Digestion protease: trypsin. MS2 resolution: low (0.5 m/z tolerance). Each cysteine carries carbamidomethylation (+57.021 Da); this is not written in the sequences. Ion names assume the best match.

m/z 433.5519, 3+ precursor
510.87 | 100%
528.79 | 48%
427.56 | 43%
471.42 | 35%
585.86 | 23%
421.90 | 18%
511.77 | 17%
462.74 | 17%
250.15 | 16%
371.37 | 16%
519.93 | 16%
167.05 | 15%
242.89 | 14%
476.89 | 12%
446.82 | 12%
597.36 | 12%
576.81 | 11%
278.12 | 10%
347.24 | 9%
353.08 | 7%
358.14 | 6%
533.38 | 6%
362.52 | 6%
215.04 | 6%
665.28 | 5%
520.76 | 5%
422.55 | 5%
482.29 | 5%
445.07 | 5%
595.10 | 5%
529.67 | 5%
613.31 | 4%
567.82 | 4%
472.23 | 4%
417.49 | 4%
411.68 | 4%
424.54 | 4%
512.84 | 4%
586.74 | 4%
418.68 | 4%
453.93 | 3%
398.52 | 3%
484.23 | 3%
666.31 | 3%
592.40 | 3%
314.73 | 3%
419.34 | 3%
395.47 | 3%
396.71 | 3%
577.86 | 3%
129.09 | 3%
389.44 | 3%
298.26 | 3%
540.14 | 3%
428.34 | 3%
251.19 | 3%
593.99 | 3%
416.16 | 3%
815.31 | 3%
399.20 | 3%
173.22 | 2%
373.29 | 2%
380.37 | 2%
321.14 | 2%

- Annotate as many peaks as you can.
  {"y4++ or b2": 242.89, "y3": 347.24, "b3": 358.14, "y6++": 371.37, "b4": 445.07, "y8-NH3++ or y8-H2O++": 462.74, "y8++": 471.42, "b8++": 476.89, "y4": 484.23, "y9-H2O++": 519.93, "y9++": 528.79, "b9++": 533.38, "b10++": 576.81, "y5": 613.31, "b7": 815.31}

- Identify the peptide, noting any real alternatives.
  (-17.03)-QMDSLKEHLSK, 99%